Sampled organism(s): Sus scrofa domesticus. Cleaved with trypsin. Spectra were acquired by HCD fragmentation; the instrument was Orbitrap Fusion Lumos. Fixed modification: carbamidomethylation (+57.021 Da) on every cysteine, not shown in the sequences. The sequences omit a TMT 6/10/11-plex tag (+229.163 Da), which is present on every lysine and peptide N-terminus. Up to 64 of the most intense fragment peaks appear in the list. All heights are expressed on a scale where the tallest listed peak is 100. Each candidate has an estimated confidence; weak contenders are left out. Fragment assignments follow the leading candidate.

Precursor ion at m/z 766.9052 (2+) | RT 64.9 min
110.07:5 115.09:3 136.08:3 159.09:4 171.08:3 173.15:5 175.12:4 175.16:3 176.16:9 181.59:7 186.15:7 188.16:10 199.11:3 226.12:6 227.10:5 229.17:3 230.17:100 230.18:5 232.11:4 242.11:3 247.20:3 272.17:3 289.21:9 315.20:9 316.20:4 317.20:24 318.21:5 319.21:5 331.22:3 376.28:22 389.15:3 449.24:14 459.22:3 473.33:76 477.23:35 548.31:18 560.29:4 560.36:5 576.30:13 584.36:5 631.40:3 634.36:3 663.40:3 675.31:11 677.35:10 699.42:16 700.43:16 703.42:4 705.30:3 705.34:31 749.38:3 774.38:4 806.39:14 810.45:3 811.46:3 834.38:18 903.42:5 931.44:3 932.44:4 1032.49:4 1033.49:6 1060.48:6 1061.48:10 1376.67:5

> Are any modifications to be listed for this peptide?
None.

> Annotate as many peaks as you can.
| m/z | ion |
|---|---|
| 376.28 | y1 |
| 473.33 | y2 |
| 699.42 | y4 |
| 317.20 | b1 |
| 477.23 | b2 |
| 576.30 | b3 |
| 705.34 | b4 |
| 834.38 | b5 |
| 931.44 | b6 |
| 1060.48 | b7 |
| 584.36 | y3-H2O |
| 810.45 | y5-H2O |
| 459.22 | b2-H2O |
| 289.21 | a1 |
| 449.24 | a2 |
| 548.31 | a3 |
| 677.35 | a4 |
| 806.39 | a5 |
| 1032.49 | a7 |
| 199.11 | int EP-CO |
| 227.10 | int EP |
| 389.15 | int CVE |
| 230.17 | whole tag |

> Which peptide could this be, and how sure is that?
SCVEEPEPK
ID confidence: 0.99
Lower-ranked matches: none found

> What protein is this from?
Hepatoma-derived growth factor (HDGF, A0A0B8RSU5), residues 107 to 115.